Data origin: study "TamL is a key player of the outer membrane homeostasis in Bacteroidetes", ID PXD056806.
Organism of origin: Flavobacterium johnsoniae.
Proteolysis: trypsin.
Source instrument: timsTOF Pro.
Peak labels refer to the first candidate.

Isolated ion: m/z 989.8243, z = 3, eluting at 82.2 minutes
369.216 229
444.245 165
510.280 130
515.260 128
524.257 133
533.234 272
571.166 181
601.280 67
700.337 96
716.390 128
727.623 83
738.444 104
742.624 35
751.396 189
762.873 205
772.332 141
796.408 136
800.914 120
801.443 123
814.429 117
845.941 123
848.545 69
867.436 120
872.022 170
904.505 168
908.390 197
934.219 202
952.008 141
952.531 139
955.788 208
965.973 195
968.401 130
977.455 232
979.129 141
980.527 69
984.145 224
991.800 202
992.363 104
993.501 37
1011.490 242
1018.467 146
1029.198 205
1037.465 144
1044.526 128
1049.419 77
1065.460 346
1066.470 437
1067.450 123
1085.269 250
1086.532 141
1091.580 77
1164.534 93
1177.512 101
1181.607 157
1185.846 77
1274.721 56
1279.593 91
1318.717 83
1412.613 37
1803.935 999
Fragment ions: 968.401: y8 | 1065.460: y9 | 533.234: y9^2 | 1164.534: y10 | 369.216: b4 | 1803.935: b16 | 700.337: b7-17 | 984.145: precursor-17^3 | 1066.470: y9 M+1
Sequences that fit:
#1 LPASYANFLILNNC[+57.0215]VLVPTFNDSNDR 60%
Neutral mass: 2966.451 Da